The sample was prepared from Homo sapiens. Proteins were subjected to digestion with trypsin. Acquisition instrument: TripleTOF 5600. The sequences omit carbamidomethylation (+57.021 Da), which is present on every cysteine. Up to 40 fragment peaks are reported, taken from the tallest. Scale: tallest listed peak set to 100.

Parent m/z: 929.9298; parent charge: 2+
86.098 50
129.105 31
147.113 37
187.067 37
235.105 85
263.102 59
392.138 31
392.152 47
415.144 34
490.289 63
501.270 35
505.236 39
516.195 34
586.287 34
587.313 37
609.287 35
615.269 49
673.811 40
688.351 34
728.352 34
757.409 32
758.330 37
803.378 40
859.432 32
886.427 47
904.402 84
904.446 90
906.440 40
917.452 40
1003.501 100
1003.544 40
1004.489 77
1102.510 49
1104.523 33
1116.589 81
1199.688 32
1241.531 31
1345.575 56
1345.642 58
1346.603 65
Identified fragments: 86.098 = immonium L/I | 147.113 = y_1 | 235.105 = a_2 | 263.102 = b_2 | 392.152 = b_3 | 505.236 = b_4 | 1241.531 = y_10
Potential peptides:
1. DFEIIDNHDYSYTVK, probable
Modified residues: none | Elemental formula: C84H119N19O29 | Error: +1.6 ppm | Bond coverage: 5 of 14 | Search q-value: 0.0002 | Organism: Homo sapiens | Order not shown by the fragments: D1-F2, D6-V14